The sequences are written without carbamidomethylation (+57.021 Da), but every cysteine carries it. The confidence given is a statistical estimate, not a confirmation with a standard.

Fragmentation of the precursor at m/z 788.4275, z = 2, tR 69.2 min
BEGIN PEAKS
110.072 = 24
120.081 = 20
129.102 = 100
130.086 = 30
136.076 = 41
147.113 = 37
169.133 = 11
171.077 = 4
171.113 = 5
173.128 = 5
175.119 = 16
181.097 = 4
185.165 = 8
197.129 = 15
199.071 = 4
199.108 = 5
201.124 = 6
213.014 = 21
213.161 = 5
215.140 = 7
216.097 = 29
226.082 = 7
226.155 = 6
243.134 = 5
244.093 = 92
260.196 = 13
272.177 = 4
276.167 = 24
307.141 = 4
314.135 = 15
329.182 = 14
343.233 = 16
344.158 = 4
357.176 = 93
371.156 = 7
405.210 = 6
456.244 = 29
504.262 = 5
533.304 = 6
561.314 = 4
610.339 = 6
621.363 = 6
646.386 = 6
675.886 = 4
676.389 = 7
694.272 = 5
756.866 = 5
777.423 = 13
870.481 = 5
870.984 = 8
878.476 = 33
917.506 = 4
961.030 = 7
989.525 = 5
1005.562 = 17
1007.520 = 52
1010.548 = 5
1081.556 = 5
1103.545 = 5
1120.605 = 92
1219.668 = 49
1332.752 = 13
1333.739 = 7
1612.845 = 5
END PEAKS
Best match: NELVIETMLKETR, probability 0.99
PTMs: none; Molecular formula: C67H118N18O23S; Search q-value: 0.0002; Precursor neutral mass: 1574.840 Da; Residues the ladder does not order: N1-E2
Labelled peaks: 175.119 y1, 276.167 y2, 405.210 y3, 533.304 y4, 646.386 y5, 777.423 y6, 878.476 y7, 1007.520 y8, 504.262 y8++, 1120.605 y9, 1219.668 y10, 610.339 y10++, 1332.752 y11, 244.093 b2, 357.176 b3, 456.244 b4, 226.082 b2-H2O, 216.097 a2, 329.182 a3, 185.165 int(LV-CO), 213.161 int(LV), 215.140 int(EL-CO), 243.134 int(EL)

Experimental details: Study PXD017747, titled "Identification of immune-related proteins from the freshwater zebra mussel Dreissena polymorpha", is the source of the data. Sample source (organism): Dreissena polymorpha. Digestion protease: trypsin. The peptides were measured on Q Exactive HF.